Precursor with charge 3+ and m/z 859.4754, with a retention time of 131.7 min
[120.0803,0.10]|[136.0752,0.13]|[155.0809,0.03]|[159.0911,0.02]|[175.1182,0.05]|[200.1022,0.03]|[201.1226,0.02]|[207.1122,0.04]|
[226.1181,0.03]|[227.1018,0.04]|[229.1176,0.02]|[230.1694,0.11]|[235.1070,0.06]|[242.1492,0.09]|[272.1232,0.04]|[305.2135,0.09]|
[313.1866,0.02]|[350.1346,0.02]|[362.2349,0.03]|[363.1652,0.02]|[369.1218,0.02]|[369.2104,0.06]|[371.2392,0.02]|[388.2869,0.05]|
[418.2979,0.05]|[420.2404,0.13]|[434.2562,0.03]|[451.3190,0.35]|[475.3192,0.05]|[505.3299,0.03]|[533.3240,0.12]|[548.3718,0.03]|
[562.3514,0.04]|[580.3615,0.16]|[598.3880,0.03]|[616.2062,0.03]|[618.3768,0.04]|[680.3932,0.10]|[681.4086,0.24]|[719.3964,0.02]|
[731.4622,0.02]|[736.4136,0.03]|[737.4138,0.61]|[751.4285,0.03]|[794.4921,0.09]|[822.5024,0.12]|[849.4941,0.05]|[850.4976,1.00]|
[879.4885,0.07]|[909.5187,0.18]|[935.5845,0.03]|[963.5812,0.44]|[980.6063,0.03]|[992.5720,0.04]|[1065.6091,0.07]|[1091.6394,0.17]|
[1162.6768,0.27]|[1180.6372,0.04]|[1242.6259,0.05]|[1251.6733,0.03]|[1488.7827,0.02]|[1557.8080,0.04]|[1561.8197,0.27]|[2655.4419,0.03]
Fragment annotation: {"451.3190": "y1 +K(tmtpro)", "580.3615": "y2 +E", "681.4086": "y3 +T", "794.4921": "y4 +L", "909.5187": "y5 +D", "1065.6091": "y7 +GV", "1180.6372": "y8 +D", "1251.6733": "y9 +A", "420.2404": "b1 +(tmtpro)-D", "533.3240": "b2 +I", "680.3932": "b3 +F", "737.4138": "b4 +G", "850.4976": "b5 +L", "963.5812": "b6 +L", "1091.6394": "b7 +Q", "1162.6768": "b8 +A", "562.3514": "y2-H2O", "719.3964": "b4-H2O", "505.3299": "a2", "822.5024": "a5", "935.5845": "a6", "200.1022": "int QA", "201.1226": "int DL-CO", "207.1122": "int AY-CO", "229.1176": "int DL", "235.1070": "int AY", "242.1492": "int LQ", "272.1232": "int DGV", "313.1866": "int LQA", "350.1346": "int YAD", "363.1652": "int QAY", "120.0803": "imm. F", "136.0752": "imm. Y", "305.2135": "tag ion"}
Hits: {"(tmtpro)-DIFGLLQAYADGVDLTEK(tmtpro)": "99%"}
PTMs: a TMTpro tag on the N-terminus and a TMTpro tag on K18; Precursor error: +0.5 ppm; Matched intensity: 78%; Bond coverage: 16 of 17; Protein's organism: Mus musculus; Observed mass: 2575.404 Da; Stretches of unproven order: G12-V13

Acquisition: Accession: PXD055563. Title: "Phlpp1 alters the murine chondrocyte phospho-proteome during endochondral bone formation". The sample was sourced from Mus musculus. Recorded for this sample: material: chondrocytes; extract: total protein (unenriched); fraction: 03. The peptides come from proteins digested with trypsin. Mass spectrometer used: Orbitrap Fusion Lumos.